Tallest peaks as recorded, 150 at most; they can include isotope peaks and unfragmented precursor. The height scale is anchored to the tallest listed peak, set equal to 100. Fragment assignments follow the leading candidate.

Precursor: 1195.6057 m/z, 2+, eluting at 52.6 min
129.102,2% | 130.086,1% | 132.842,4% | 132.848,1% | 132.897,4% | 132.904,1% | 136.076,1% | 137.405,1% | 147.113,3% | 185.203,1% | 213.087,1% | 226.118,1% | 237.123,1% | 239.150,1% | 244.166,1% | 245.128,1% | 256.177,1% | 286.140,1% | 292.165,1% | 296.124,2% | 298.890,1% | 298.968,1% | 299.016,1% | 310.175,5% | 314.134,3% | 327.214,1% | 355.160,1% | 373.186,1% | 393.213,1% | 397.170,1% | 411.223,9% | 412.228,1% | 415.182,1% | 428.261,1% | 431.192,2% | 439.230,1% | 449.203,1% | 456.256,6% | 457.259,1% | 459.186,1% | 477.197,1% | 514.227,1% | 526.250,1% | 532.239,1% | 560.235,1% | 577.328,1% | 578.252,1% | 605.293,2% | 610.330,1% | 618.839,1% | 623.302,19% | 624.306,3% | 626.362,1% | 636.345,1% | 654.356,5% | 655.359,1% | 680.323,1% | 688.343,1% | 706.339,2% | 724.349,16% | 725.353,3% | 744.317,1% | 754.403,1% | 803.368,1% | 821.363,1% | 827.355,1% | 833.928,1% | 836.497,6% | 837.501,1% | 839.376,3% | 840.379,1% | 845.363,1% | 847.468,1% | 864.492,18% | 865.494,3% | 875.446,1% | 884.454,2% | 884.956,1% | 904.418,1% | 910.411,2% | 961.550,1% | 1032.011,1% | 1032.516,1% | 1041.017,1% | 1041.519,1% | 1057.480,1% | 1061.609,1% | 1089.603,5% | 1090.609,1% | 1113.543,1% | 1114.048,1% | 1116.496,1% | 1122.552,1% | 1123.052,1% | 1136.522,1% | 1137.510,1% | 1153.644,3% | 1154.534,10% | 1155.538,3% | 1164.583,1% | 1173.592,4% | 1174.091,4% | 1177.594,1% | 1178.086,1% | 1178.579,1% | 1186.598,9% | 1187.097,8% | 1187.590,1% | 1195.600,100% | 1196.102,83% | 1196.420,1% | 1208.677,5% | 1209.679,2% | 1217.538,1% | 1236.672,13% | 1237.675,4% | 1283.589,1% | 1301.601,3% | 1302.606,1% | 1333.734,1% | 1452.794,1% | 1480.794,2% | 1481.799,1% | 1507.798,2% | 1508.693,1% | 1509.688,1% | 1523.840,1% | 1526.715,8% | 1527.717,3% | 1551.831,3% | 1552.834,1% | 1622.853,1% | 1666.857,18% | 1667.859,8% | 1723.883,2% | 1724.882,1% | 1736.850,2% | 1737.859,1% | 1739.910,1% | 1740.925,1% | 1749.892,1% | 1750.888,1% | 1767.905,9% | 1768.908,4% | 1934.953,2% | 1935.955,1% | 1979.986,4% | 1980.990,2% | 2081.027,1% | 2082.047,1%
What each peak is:
- 147.113: y1
- 310.175: y2
- 411.223: y3
- 526.250: y4
- 623.302: y5
- 724.349: y6
- 839.376: y7
- 910.411: y8
- 1057.480: y9
- 1154.534: y10
- 1301.601: y11
- 1526.715: y13
- 1736.850: y15
- 1934.953: y17
- 256.177: b2
- 327.214: b3
- 456.256: b4
- 654.356: b6
- 864.492: b8
- 961.550: b9
- 1089.603: b10
- 1236.672: b11
- 618.839: b11++
- 1333.734: b12
- 1480.794: b13
- 1551.831: b14
- 1666.857: b15
- 833.928: b15++
- 1767.905: b16
- 884.454: b16++
- 1979.986: b18
- 2081.027: b19
- 1041.017: b19++
- 1122.552: b20++
- 129.102: y1-H2O
- 130.086: y1-NH3
- 292.165: y2-H2O
- 393.213: y3-H2O
- 605.293: y5-H2O
- 706.339: y6-H2O
- 821.363: y7-H2O
- 1136.522: y10-H2O
- 1137.510: y10-NH3
- 1283.589: y11-H2O
- 1508.693: y13-H2O
- 239.150: b2-NH3
- 439.230: b4-NH3
- 636.345: b6-H2O
- 847.468: b8-NH3
- 610.330: b11-NH3++
- 1749.892: b16-H2O
- 875.446: b16-H2O++
- 1032.011: b19-H2O++
- 1113.543: b20-H2O++
- 428.261: a4
- 626.362: a6
- 836.497: a8
- 1061.609: a10
- 1208.677: a11
- 1452.794: a13
- 1523.840: a14
- 1739.910: a16
- 1186.598: precursor-H2O++
- 1195.600: precursor++
- 213.087: internal-PD
- 226.118: internal-PQ
- 245.128: internal-FP
- 296.124: internal-DTP-H2O
- 314.134: internal-DTP
- 373.186: internal-PQF
- 415.182: internal-TPDT
- 431.192: internal-PFAD
- 477.197: internal-PDTY
- 532.239: internal-PFADT
- 688.343: internal-PQFPFA
- 136.076: Imm-Y
- 412.228: y3 M+1
- 457.259: b4 M+1
- 624.306: y5 M+1
- 655.359: b6 M+1
- 725.353: y6 M+1
- 837.501: a8 M+1
- 840.379: y7 M+1
- 865.494: b8 M+1
- 884.956: b16++ M+1
- 1032.516: b19-H2O++ M+1
- 1041.519: b19++ M+1
- 1090.609: b10 M+1
- 1114.048: b20-H2O++ M+1
- 1123.052: b20++ M+1
- 1155.538: y10 M+1
- 1187.097: precursor-H2O++ M+1
- 1187.590: precursor-H2O++ M+2
- 1196.102: precursor++ M+1
- 1209.679: a11 M+1
- 1237.675: b11 M+1
- 1302.606: y11 M+1
- 1481.799: b13 M+1
- 1509.688: y13-H2O M+1
- 1527.717: y13 M+1
- 1552.834: b14 M+1
- 1667.859: b15 M+1
- 1737.859: y15 M+1
- 1740.925: a16 M+1
- 1750.888: b16-H2O M+1
- 1768.908: b16 M+1
- 1935.955: y17 M+1
- 1980.990: b18 M+1
- 2082.047: b19 M+1
Sequences that fit:
1. VRAEPTPLPQFPFADTPDTYK (0.99)
Chemical formula: C111H164N26O33
Explained intensity: 91%
Backbone bonds with an ion: 17 of 20
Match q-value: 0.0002
From protein: Titin (TTN, Q8WZ42)
Residues: 871-891
Species: Homo sapiens
Measured neutral mass: 2389.197 Da
Order not shown by the fragments: V1-R2, P5-T6, P7-L8

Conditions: The sample originates from Homo sapiens. Peptides were produced with trypsin as the protease. Fragmentation by HCD; spectra measured on Q Exactive.